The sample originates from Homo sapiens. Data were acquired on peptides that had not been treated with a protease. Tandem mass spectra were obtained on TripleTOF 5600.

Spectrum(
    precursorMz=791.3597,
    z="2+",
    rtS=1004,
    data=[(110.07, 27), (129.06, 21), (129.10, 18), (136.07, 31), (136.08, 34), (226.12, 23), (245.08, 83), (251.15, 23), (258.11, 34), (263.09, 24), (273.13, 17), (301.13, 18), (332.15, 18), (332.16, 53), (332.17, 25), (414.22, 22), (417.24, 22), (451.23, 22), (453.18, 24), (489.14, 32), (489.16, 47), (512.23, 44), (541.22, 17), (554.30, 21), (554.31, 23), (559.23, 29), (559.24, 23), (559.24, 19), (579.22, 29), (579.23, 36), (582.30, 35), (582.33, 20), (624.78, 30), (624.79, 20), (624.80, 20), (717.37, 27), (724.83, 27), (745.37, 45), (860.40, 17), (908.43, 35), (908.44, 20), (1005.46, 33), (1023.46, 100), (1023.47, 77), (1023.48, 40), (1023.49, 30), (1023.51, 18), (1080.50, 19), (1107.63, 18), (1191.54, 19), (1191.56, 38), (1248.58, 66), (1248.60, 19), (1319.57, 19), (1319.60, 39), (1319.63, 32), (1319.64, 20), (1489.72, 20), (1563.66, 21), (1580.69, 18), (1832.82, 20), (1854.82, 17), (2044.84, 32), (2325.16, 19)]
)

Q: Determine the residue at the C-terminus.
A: Aspartate (D).

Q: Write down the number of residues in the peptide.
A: The peptide has 14 residues.

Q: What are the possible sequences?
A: PAYLHYYDPAGAED [near certain, 99%]

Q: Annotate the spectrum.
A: 110.07 immonium H, 136.08 immonium Y, 226.12 int. PAG, 245.08 y2-H2O, 258.11 int. GAE, 263.09 y2, 332.16 b3, 414.22 int. YLH, 512.23 b8++, 541.22 y6-H2O, 554.31 a5, 559.24 y6, 579.22 int. HYYD, 582.30 b5, 624.78 b11++, 717.37 a6, 724.83 b13++, 745.37 b6, 908.43 b7, 1005.46 b8-H2O, 1023.46 b8, 1191.56 b10, 1248.58 b11, 1319.60 b12

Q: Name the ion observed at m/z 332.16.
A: m/z: 332.16 | Ion: b3 | Description: the first 3 residues (PAY), charge 1+